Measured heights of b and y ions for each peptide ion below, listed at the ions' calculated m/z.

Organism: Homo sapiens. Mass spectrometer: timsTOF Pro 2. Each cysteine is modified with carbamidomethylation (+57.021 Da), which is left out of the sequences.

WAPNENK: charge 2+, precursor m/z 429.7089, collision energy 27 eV
261.156 10 y2
390.198 6 y3
504.241 34 y4
598.262 12 b5
601.294 100 y5
672.331 25 y6

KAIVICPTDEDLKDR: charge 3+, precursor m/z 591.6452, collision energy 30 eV
266.166 42 y4²⁺
290.146 21 y2
313.223 25 b3
388.201 33 y6²⁺
412.292 65 b4
418.241 49 y3
442.257 12 b8²⁺
445.714 17 y7²⁺
496.238 24 y8²⁺
525.376 100 b5
531.325 25 y4
544.765 92 y9²⁺
624.780 56 y10²⁺
646.352 32 y5
681.322 8 y11²⁺
685.407 24 b6
730.856 15 y12²⁺
775.394 11 y6
787.398 18 y13²⁺
799.908 29 b14²⁺
822.917 24 y14²⁺
883.507 22 b8
890.421 10 y7
991.469 19 y8
998.534 14 b9
1088.522 46 y9
1242.604 4 b11
1248.552 23 y10
1361.637 16 y11

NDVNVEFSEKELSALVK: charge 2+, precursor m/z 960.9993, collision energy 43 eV
230.077 89 b2
329.146 47 b3
359.265 100 y3
430.302 68 y4
443.188 41 b4
517.334 91 y5
542.257 45 b5
630.419 56 y6
671.299 15 b6
818.368 62 b7
1016.599 71 y9
1103.631 44 y10
1250.699 59 y11
1379.742 36 y12
1404.664 73 b12
1478.810 17 y13
1592.853 64 y14
1675.817 23 b15

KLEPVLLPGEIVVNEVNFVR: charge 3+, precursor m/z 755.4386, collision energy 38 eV
421.256 97 y3
538.298 59 y9²⁺
538.821 87 b10²⁺
634.367 31 y5
680.434 28 b6
763.410 87 y6
793.518 100 b7
877.453 38 y7
976.521 26 y8
1075.589 26 y9
1076.635 69 b10
1189.719 54 b11
1374.738 59 y12

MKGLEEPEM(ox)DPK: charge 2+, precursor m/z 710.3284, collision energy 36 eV
244.166 98 y2
430.248 88 b4
635.271 84 y5
688.333 20 b6
732.323 100 y6
1103.493 20 y9
1160.514 66 y10
1176.491 46 b10

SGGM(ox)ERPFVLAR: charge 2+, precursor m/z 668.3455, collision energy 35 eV
349.118 89 b4
359.240 54 y3
605.377 14 y5
634.261 62 b6
702.430 100 y6
878.383 13 b8
1161.572 41 b11